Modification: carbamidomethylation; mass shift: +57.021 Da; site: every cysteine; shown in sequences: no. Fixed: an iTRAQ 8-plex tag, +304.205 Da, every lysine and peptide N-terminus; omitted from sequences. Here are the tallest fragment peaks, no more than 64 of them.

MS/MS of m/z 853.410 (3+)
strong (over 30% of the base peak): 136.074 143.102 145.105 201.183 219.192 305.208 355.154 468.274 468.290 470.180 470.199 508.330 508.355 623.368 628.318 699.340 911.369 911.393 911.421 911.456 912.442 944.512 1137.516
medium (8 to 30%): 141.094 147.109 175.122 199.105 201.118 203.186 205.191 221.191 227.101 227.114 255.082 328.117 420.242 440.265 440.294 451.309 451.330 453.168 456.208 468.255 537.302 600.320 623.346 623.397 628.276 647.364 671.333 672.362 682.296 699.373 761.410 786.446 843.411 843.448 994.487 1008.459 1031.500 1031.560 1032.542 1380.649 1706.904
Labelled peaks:
y1 +K 451.31
y2 +G 508.33
y3 +D 623.37
y5 +GY 843.45
y6 +T 944.51
b1 +Y 468.27
b2 +C 628.32
b3 +A 699.34
b5 +PD 911.42
b6 +P 1008.46
b7 +E 1137.52
a2 600.32
Y immonium 136.07
Top candidate: YCAPDPEQDFSTGYDGK
Assignment confidence: 0.99
Modifications: only the fixed ones
Explained intensity: 33%
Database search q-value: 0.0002
Neutral mass: 2557.208 Da

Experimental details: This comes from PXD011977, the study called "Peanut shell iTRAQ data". Source species: Arachis hypogaea. The proteins had been digested by trypsin. Spectra from TripleTOF 5600.